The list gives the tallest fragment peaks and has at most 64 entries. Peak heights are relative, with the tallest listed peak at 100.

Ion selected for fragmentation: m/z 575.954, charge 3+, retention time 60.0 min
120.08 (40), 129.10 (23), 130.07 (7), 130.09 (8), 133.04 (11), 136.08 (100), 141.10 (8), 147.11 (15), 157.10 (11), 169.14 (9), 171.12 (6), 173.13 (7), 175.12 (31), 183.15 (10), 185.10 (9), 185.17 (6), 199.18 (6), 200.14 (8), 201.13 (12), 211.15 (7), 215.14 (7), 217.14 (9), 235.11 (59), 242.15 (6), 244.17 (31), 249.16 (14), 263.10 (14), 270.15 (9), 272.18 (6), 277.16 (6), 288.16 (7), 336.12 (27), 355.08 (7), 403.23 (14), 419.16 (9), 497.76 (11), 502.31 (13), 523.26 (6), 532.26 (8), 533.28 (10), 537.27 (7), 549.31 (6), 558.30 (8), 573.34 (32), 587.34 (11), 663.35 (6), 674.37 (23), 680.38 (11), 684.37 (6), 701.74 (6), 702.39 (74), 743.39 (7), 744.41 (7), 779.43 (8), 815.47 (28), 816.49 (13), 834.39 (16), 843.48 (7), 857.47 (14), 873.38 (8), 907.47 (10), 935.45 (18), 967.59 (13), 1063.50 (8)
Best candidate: DFSSIIQTC(cam)SGNIQR
Confidence in the match: strong
Modifications: carbamidomethylation on C9; Formula: C71H116N22O26S; Calculated mass: 1724.8152 Da; Share of listed intensity explained: 28%; Cleavages seen: 7 of 14; Species: Homo sapiens
Fragment ions: 120.08 imm. F, 133.04 imm. C(cam), 175.12 y1, 235.11 a2, 263.10 b2, 270.15 internal SSI-H2O, 288.16 internal SSI, 419.16 b4-H2O, 532.26 y9^2, 587.34 y5, 663.35 b6, 674.37 y6, 834.39 y7, 935.45 y8, 1063.50 y9

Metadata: Taxon: Homo sapiens. enzyme=trypsin. Setup: Q Exactive, HCD.